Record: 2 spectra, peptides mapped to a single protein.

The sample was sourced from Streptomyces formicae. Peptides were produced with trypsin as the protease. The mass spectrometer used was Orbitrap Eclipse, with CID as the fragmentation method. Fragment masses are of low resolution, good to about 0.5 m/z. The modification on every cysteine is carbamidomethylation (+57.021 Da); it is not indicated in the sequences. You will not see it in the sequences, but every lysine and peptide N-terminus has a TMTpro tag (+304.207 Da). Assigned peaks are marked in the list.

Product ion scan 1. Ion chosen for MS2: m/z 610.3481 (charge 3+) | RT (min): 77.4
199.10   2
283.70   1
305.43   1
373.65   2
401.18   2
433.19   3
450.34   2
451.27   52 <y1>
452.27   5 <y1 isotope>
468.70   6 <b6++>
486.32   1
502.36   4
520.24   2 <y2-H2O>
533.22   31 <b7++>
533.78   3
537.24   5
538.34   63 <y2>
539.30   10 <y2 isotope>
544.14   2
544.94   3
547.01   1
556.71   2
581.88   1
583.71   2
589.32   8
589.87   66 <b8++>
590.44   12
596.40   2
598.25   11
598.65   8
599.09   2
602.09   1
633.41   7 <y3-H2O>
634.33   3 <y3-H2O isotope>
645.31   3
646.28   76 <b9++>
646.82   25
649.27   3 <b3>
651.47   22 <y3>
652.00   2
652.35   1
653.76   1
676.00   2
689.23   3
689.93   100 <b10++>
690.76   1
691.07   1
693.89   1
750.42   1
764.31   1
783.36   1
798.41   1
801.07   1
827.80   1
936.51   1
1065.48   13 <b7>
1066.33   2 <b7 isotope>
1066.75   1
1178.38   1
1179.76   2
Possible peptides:
- TGWTDAEILSK | firm

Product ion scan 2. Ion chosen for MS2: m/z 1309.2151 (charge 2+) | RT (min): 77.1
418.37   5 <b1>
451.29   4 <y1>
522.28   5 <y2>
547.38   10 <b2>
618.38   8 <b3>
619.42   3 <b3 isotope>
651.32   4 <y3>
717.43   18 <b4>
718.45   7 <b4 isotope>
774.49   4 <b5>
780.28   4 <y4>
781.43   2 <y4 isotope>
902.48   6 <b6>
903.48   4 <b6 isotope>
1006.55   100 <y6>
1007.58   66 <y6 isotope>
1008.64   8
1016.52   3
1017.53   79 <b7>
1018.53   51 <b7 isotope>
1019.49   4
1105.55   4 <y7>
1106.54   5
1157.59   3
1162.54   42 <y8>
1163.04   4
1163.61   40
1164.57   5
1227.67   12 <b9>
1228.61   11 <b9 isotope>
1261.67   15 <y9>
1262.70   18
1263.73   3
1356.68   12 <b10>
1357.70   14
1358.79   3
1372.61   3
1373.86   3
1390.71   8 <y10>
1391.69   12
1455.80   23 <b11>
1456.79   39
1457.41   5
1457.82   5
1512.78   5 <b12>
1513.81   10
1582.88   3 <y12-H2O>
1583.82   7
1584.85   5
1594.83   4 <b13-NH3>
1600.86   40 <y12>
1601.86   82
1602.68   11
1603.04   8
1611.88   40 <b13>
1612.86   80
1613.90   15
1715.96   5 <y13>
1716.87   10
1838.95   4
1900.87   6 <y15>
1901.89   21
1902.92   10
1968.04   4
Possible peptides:
- IEAVGQDPIEVGVPEEEAK | firm

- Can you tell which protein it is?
  Putative Adenosine kinase (KY5_2143c, A0A291Q602).

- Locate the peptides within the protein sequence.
  TGWTDAEILSK (206-216), IEAVGQDPIEVGVPEEEAK (231-249).

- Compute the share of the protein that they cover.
  A total of 30 of 324 residues (9%).